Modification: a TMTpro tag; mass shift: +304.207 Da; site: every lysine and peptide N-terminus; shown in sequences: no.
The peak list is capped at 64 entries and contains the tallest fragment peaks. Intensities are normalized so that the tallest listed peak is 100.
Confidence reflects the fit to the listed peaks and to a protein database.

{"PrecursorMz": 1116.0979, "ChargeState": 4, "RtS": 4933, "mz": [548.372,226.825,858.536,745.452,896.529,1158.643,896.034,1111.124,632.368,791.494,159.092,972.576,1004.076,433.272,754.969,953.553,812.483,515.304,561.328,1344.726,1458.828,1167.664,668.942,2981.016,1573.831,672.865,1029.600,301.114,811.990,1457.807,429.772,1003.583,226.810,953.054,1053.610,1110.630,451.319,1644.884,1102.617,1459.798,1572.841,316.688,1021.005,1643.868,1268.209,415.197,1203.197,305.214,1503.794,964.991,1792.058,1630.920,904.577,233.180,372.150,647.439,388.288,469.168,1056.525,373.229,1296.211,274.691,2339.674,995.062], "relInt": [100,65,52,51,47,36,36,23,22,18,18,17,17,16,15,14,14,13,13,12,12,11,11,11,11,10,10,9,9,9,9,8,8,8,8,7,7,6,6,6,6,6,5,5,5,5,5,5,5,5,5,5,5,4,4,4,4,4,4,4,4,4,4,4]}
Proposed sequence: QQALINGEWLDANNGEAIDVTNPANGDKLGSVPK
Confidence in the match: 99%
Alternative assignments: nothing close
Elemental formula: C176[13C]21H317N47[15N]6O63
Bond coverage: 24 of 33
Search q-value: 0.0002
Annotation:
  451.319 y(1)
  548.372 y(2)
  274.691 y(2)++
  647.439 y(3)
  791.494 y(5)
  904.577 y(6)
  668.942 y(7)++
  754.969 y(9)++
  811.990 y(10)++
  896.034 y(12)++
  953.054 y(13)++
  1003.583 y(14)++
  1110.630 y(16)++
  433.272 b(1)
  561.328 b(2)
  632.368 b(3)
  745.452 b(4)
  858.536 b(5)
  972.576 b(6)
  1029.600 b(7)
  1158.643 b(8)
  1344.726 b(9)
  1457.807 b(10)
  1572.841 b(11)
  1643.868 b(12)
  995.062 y(14)-NH3++
  301.114 int NGE
  372.150 int NGEA
  415.197 int WLD
  159.092 imm. W
  305.214 cleaved tag
  896.529 y(12)++ M+1
  953.553 y(13)++ M+1
  1004.076 y(14)++ M+1
  1573.831 b(11) M+1
  1644.884 b(12) M+1

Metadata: Proteolysis was carried out with trypsin. The instrument in this experiment was Orbitrap Fusion Lumos.